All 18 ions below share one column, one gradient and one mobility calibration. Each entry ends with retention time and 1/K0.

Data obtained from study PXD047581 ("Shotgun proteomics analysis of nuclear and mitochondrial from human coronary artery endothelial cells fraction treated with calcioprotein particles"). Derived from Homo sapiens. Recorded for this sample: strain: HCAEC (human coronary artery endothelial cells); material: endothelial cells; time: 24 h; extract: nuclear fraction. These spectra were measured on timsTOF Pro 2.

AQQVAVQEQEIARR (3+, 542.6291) RT 12.3 min; 1/K0 = 0.808
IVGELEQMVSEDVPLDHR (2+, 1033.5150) RT 42.0 min; 1/K0 = 1.198
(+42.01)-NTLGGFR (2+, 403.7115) RT 15.0 min; 1/K0 = 0.733
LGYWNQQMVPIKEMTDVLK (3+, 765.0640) RT 46.6 min; 1/K0 = 1.010
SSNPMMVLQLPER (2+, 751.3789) RT 39.5 min; 1/K0 = 0.991
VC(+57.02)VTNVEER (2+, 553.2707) RT 11.9 min; 1/K0 = 0.879
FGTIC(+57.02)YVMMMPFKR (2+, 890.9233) RT 44.4 min; 1/K0 = 1.146
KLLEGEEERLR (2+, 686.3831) RT 12.0 min; 1/K0 = 0.993
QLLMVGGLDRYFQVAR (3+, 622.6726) RT 45.1 min; 1/K0 = 0.879
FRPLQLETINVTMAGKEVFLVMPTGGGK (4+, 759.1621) RT 48.7 min; 1/K0 = 0.860
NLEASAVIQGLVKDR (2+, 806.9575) RT 36.2 min; 1/K0 = 1.135
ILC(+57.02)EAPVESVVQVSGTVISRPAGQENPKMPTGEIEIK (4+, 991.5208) RT 43.5 min; 1/K0 = 1.101
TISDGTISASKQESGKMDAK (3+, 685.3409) RT 10.8 min; 1/K0 = 0.946
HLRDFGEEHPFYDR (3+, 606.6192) RT 16.8 min; 1/K0 = 0.865
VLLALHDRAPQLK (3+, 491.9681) RT 21.1 min; 1/K0 = 0.794
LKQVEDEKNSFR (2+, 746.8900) RT 8.9 min; 1/K0 = 1.027
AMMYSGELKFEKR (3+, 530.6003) RT 18.7 min; 1/K0 = 0.809
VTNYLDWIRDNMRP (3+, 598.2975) RT 44.3 min; 1/K0 = 0.836